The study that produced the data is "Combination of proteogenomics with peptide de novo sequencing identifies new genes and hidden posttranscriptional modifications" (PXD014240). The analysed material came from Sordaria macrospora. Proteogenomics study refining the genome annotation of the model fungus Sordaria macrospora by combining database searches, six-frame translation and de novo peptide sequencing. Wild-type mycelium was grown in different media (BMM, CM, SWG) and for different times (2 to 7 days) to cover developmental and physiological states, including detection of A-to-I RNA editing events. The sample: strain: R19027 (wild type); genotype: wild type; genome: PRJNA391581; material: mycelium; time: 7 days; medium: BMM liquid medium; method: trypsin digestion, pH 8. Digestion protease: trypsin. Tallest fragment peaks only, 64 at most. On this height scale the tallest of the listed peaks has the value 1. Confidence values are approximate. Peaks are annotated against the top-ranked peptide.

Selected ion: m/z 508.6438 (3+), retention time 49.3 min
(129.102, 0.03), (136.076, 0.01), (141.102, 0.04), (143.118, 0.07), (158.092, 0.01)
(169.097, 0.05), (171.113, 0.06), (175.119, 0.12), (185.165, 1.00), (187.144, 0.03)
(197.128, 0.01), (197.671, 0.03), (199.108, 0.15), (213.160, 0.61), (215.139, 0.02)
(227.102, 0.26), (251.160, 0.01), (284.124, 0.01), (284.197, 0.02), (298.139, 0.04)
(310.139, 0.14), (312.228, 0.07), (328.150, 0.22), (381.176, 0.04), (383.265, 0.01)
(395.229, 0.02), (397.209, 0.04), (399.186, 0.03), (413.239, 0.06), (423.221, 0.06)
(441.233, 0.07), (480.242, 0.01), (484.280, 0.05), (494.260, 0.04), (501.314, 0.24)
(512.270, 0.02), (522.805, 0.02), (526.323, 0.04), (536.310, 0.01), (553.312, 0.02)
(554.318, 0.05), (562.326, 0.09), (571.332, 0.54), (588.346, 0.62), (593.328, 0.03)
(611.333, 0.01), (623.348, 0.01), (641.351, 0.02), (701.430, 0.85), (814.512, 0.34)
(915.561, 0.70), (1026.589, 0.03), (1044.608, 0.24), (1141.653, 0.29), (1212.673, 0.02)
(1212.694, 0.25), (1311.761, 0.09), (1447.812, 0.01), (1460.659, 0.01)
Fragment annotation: 185.165: a2, 701.430: y6, 915.561: y8, 588.346: y5, 213.160: b2, 571.332: y10^2, 814.512: y7, 1141.653: y10, 227.102: internal PE, 1212.694: y11, 1044.608: y9, 501.314: y4, 328.150: internal PET, 199.108: internal PT, 310.139: internal PET-H2O, 175.119: y1, 1311.761: y12, 562.326: y10-H2O^2, 143.118: internal VA-CO, 312.228: b3, 441.233: internal PETI, 171.113: internal VA, 554.318: internal PETIL, 169.097: internal AP, 141.102: internal AP-CO, 298.139: internal APE, 397.209: internal VAPE, 399.186: internal APET, 1026.589: y9-H2O, 187.144: internal TI-CO, 284.197: internal LVA, 215.139: internal TI, 641.351: internal PETILS, 522.805: y9^2, 383.265: b4, 197.128: internal TI-H2O, 158.092: y1-NH3, 251.160: y4^2
Candidates, best first:
1. VLVAPETILSPTKR | 99%
Mods: none
Elemental formula: C69H122N18O20
Mass error: +0.8 ppm
Cleavages seen: 10 of 13
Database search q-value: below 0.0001
Source protein: Tryptophan--tRNA ligase, mitochondrial (SMACR_08087, A0A8S8ZQX3)
Protein positions: 235-248
Species: Sordaria macrospora
Measured neutral mass: 1522.910 Da
Order not fixed by the main ion series: V1-L2, P11-K13